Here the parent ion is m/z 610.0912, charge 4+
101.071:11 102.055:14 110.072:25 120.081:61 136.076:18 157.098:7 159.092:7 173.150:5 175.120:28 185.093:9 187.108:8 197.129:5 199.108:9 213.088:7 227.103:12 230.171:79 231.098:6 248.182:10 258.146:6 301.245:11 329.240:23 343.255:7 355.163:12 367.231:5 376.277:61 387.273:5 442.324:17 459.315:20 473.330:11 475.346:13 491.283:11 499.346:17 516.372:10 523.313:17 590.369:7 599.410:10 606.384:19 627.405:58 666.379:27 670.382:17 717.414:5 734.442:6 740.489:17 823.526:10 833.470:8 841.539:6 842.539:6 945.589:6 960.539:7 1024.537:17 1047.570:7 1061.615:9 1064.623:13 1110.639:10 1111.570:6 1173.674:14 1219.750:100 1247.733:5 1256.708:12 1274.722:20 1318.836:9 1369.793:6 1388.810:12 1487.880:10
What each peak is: immonium Q = 101.07; immonium E = 102.06; immonium F = 120.08; intact tag = 230.17; int. TGV = 258.15; a1 = 301.25; b1 = 329.24; int. PEQ = 355.16; y1 = 376.28; b2 = 442.32; y2-CH4SO = 459.32; b3 = 499.35; y2 = 523.31; a4 = 599.41; y3-CH4SO = 606.38; b4 = 627.41; y3 = 670.38; y4-CH4SO = 734.44; b5 = 740.49; b6-H2O = 823.53; b6 = 841.54; b6 13C = 842.54; y6-CH4SO = 960.54; y6 = 1024.54; y7-CH4SO = 1047.57; b9-H2O = 1110.64; y7 = 1111.57
First choice: (+229.16)-VLGQLTETGVVSPEQFM(+15.99)K(+229.16) (prob. 99%)
Mods: a TMT 6/10/11-plex tag on the N-terminus, oxidation on M17 and a TMT 6/10/11-plex tag on K18
Calculated monoisotopic mass: 2436.3340 Da
Explained intensity: 53%
Precursor neutral mass: 2436.336 Da

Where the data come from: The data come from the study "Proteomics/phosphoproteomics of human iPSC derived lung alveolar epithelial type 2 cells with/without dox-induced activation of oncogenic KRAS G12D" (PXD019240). The material is from Homo sapiens. Sample conditions: strain: iPSC line with NKX2-1 GFP and SFTPC tdTomato reporters; material: iPSC-derived alveolar epithelial type 2 cells; genotype: doxycycline-inducible KRAS G12D in AAVS1; extract: whole proteome; tmt mix: doxycycline vs vehicle. Proteins were digested with trypsin. The mass spectrometer used for acquisition was Q Exactive HF-X. The peak lists were processed by MaxQuant, which moves fragments of known charge to their 1+ m/z.